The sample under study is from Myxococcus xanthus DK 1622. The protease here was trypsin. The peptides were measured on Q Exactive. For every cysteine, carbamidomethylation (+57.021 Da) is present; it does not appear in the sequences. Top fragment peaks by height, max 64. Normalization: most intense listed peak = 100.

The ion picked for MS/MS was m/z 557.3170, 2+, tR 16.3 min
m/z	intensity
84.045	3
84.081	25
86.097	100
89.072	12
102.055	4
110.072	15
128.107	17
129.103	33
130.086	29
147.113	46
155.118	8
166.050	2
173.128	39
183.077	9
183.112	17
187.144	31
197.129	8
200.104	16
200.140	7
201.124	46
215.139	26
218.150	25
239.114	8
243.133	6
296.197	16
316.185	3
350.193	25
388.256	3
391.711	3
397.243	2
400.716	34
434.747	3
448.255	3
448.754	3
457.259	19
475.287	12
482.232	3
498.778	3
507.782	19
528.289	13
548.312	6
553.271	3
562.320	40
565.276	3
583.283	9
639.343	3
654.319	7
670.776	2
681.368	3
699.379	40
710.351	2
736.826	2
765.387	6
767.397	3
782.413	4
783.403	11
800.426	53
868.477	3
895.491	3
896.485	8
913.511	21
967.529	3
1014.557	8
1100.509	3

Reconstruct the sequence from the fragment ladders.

From precursor m/z 557.3170 and charge 2+, the neutral mass comes to 1112.619 Da.

Here is the y series, read from the C-terminus and starting from water plus a proton (19.018):
y1 147.113: +128.095 = K
y2 218.150: +71.037 = A
y4 388.256: +170.106 = a gap that fits A + V, or G + L/I (order open)
y5 475.287: +87.031 = S
y6 562.320: +87.033 = S
y7 699.379: +137.059 = H
y8 800.426: +101.047 = T
y9 913.511: +113.085 = L/I
y10 1014.557: +101.046 = T
Spacing between the final y ion and MH+: 99.07 = V

The b ions, taken from the N-terminus, build up from a proton (1.007):
b2 201.124: +200.117 = a gap that fits L/I + S, or T + V (order open)
b? 639.343: +438.219 = an open gap
b? 783.403: +144.060 = a gap that fits G + S (order open)
b? 896.485: +113.082 = L/I
b? 967.529: +71.044 = A
What is left from the last b ion to MH+ less water: 128.09 = K

The complement of y 388.256 lies 57.02 from b 783.403: G

The peptide that matches is VTITHSSGLAK, with a calculated mass of 1112.619 Da. Note that the steps do not separate L from I.

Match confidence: near certain, 99%
Identified fragments: 84.081 is K-NH3 immonium | 86.097 is L/I immonium | 110.072 is H immonium | 129.103 is y1-H2O | 130.086 is y1-NH3 | 147.113 is y1 | 173.128 is a2 | 183.112 is b2-H2O | 187.144 is int TI-CO | 197.129 is int TI-H2O | 200.140 is y2-H2O | 201.124 is b2 | 215.139 is int TI | 218.150 is y2 | 239.114 is int TH | 296.197 is b3-H2O | 316.185 is int TIT | 350.193 is y7++ | 388.256 is y4 | 391.711 is y8-H2O++ | 397.243 is b4-H2O | 400.716 is y8++ | 448.255 is y9-H2O++ | 448.754 is y9-H2O++ isotope | 457.259 is y9++ | 475.287 is y5 | 498.778 is y10-H2O++ | 507.782 is y10++ | 548.312 is p-H2O++ | 562.320 is y6 | 639.343 is b6 | 681.368 is y7-H2O | 699.379 is y7 | 765.387 is b8-H2O | 782.413 is y8-H2O | 783.403 is b8 | 800.426 is y8 | 896.485 is b9 | 913.511 is y9 | 967.529 is b10 | 1014.557 is y10